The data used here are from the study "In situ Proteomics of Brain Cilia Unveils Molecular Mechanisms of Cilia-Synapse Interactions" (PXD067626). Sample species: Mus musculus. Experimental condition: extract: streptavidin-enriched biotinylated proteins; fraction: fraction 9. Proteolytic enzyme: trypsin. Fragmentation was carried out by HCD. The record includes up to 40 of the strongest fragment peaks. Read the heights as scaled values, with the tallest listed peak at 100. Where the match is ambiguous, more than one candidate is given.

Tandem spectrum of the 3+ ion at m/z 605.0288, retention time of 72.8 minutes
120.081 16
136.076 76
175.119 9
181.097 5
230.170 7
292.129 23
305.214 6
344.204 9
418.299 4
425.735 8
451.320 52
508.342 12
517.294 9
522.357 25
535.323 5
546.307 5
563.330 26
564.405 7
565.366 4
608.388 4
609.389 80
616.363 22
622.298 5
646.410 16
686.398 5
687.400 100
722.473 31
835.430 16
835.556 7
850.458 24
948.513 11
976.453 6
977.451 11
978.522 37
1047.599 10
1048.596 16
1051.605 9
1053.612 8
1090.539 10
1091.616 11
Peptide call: [+304.2071]-PDVAYQLISAK[+304.2071] (0.99)
Calculated mass: 1812.0642 Da | Precursor error: +0.2 ppm | Share of listed intensity explained: 67% | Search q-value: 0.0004 | Source protein: Synaptosomal-associated protein 47 (Snap47, Q8R570) | Residues: 275-285 | Neutral mass: 1812.065 Da
Fragment assignments:
mz,ion
451.32,y1
522.36,y2
609.39,y3
722.47,y4
835.56,y5
517.29,b2
616.36,b3
687.40,b4
850.46,b5
978.52,b6
1091.62,b7
292.13,int YQ
136.08,imm Y
305.21,whole tag